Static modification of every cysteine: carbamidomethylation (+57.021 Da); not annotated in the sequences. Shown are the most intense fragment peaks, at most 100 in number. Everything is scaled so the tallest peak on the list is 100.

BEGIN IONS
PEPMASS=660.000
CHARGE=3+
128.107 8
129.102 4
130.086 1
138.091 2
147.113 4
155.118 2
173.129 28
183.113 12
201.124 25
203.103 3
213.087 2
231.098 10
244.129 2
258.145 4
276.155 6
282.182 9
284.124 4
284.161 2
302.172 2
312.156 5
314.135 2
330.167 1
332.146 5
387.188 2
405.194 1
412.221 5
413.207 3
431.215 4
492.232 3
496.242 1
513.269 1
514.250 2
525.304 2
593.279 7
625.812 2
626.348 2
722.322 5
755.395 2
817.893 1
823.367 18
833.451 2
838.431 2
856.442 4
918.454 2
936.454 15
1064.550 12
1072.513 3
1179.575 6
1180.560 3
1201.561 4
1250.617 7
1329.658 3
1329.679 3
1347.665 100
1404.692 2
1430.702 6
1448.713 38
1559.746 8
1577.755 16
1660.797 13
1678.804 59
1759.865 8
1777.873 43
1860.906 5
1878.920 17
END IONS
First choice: VTVTETPADKLTETSEEK (confidence 0.99)
Elemental formula: C83H140N20O35 | Explained intensity: 92% | Bonds covered: 17 of 17 | Taxon: Trichoplusia ni | Measured neutral mass: 1976.978 Da | Stretches of unproven order: none
Peak labels: 129.102 is y1-H2O, 130.086 is y1-NH3, 147.113 is y1, 173.129 is a2, 183.113 is b2-H2O, 201.124 is b2, 203.103 is y3^2, 213.087 is TE-H2O internal, 231.098 is TE internal, 244.129 is DK internal, 258.145 is y2-H2O, 276.155 is y2, 282.182 is b3-H2O, 284.124 is PAD internal, 284.161 is TVT-H2O internal, 302.172 is TVT internal, 312.156 is VTE-H2O internal, 314.135 is TET-H2O internal, 330.167 is VTE internal, 332.146 is TET internal, 387.188 is y3-H2O, 405.194 is y3, 412.221 is PADK internal, 431.215 is TVTE internal, 492.232 is y4, 525.304 is PADKL internal, 593.279 is y5, 625.812 is y11^2, 626.348 is PADKLT internal, 722.322 is y6, 823.367 is y7, 936.454 is y8, 1064.550 is y9, 1179.575 is y10, 1250.617 is y11, 1329.658 is y12-H2O, 1347.665 is y12, 1430.702 is y13-H2O, 1448.713 is y13, 1559.746 is y14-H2O, 1577.755 is y14, 1660.797 is y15-H2O, 1678.804 is y15, 1759.865 is y16-H2O, 1777.873 is y16, 1860.906 is y17-H2O, 1878.920 is y17

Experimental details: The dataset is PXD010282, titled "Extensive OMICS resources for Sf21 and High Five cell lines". Species in the dataset: Spodoptera frugiperda and Trichoplusia ni. The sample: strain: High Five; material: cells; extract: tryptic peptides, high pH reversed-phase prefractionated; method: MaxQuant Andromeda peak list, HCD FTMS. Proteins were subjected to digestion with trypsin. These are deconvoluted peaks, so an ion of higher charge, the precursor included, can appear at its 1+ m/z.